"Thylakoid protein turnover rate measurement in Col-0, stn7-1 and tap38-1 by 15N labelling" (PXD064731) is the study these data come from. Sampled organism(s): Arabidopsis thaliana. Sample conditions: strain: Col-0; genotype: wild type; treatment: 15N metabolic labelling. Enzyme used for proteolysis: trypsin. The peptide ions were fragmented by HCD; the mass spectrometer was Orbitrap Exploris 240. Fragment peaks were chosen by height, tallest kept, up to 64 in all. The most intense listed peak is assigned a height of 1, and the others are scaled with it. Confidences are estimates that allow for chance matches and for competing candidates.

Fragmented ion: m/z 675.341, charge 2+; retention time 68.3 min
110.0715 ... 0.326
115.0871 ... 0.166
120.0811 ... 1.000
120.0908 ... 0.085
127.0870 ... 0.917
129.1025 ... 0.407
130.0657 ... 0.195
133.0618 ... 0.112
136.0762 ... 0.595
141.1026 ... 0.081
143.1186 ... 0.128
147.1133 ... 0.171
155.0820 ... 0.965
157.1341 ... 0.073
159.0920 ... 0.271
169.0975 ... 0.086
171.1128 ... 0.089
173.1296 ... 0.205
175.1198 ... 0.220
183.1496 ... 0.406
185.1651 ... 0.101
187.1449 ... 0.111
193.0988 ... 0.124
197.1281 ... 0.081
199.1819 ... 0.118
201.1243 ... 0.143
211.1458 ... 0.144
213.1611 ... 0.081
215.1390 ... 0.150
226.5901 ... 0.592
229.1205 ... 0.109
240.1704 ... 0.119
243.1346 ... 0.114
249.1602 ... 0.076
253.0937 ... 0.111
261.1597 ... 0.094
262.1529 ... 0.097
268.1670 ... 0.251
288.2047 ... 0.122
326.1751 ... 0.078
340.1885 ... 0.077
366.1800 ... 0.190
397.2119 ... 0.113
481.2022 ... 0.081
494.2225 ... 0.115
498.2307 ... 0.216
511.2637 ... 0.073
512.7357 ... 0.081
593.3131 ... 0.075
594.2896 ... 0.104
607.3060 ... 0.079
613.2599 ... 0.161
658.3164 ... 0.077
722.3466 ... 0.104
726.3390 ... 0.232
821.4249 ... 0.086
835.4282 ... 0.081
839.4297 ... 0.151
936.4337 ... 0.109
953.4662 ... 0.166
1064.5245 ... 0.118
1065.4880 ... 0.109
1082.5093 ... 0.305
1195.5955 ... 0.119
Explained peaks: 133.06 (y1), 498.23 (y4), 613.26 (y5), 726.34 (y6), 839.43 (y7), 953.47 (y8), 1082.51 (y9), 1195.60 (y10), 155.08 (b2), 268.17 (b3), 397.21 (b4), 481.20 (y4-NH3), 821.42 (y7-H2O), 936.43 (y8-NH3), 1065.49 (y9-NH3), 494.22 (b5-NH3), 607.31 (b6-NH3), 835.43 (b8-NH3), 127.09 (a2), 240.17 (a3), 340.19 (internal PLE), 366.18 (internal LDH), 110.07 (imm. H)
Candidates, best first:
* GPLENLLDHLDN | 0.99
Modifications: none; Chemical formula: C58H92N16O21; Monoisotopic mass: 1348.6623 Da; Bonds covered: 8 of 11; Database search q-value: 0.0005; Source protein: Chlorophyll a-b binding protein 3, chloroplastic (LHCB3, Q9S7M0); Protein positions: 237-248; Taxon: Arabidopsis thaliana; Neutral mass: 1348.667 Da; Termini: one end was not made by the enzyme; Order not shown by the fragments: G1-P2, H9-D11